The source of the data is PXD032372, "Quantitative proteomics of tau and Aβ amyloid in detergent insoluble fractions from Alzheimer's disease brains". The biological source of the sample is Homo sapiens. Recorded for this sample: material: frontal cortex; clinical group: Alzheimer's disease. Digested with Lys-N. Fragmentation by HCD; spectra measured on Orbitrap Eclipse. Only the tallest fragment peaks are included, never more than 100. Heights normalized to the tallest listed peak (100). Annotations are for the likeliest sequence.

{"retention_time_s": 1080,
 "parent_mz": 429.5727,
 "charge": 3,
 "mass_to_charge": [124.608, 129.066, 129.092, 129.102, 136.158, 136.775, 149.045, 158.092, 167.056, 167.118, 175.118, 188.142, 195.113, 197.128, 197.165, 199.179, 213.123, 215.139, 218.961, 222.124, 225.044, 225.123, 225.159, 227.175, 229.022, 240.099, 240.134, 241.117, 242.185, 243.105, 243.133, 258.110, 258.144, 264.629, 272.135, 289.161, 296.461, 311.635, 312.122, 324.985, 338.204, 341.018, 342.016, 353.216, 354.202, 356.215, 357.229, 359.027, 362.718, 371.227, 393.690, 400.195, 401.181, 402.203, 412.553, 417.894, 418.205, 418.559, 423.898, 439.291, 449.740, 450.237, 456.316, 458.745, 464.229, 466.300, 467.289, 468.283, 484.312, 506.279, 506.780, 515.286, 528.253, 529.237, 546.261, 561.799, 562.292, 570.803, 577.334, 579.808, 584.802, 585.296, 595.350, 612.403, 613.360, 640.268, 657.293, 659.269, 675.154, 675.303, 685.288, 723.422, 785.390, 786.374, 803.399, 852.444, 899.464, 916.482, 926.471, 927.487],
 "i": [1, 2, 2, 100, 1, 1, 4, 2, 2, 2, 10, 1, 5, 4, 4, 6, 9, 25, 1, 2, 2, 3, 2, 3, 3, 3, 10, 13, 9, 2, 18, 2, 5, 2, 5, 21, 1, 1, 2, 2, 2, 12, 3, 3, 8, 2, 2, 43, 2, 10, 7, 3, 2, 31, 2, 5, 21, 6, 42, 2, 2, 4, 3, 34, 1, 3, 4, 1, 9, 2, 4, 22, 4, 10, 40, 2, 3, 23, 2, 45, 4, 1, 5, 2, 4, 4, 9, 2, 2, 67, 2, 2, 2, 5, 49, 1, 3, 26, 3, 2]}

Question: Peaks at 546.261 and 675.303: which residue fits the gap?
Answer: The spacing of 129.042 matches glutamate (E), whose residue mass is 129.043.

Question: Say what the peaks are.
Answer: 158.09 (y1-NH3) | 175.12 (y1) | 199.18 (int(IL-CO)) | 215.14 (int(EI-CO)) | 225.12 (int(EI-H2O)) | 227.18 (int(IL)) | 240.10 (int(EQ-H2O)) | 240.13 (b2-H2O) | 241.12 (b2-NH3) | 242.19 (int(LK)) | 243.13 (int(EI)) | 258.11 (int(EQ)) | 258.14 (b2) | 264.63 (y4-H2O^2+) | 272.14 (y2-NH3) | 289.16 (y2) | 338.20 (int(EIL-H2O)) | 353.22 (b3-H2O) | 354.20 (b3-NH3) | 356.22 (int(EIL)) | 362.72 (b6-NH3^2+) | 371.23 (b3) | 393.69 (y6-NH3^2+) | 400.20 (y3-H2O) | 401.18 (y3-NH3) | 402.20 (y6^2+) | 418.21 (y3) | 423.90 (prec-NH3^3+) | 449.74 (y7-H2O^2+) | 456.32 (a4) | 458.75 (y7^2+) | 466.30 (b4-H2O) | 467.29 (b4-NH3) | 484.31 (b4) | 506.28 (y8-H2O^2+) | 515.29 (y8^2+) | 528.25 (y4-H2O) | 529.24 (y4-NH3) | 546.26 (y4) | 570.80 (y9-H2O^2+) | 579.81 (y9^2+) | 612.40 (b5) | 657.29 (y5-H2O) | 675.30 (y5) | 785.39 (y6-H2O) | 786.37 (y6-NH3) | 803.40 (y6) | 916.48 (y7)

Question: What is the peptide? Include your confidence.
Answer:
1. KEILKEQENR [0.99]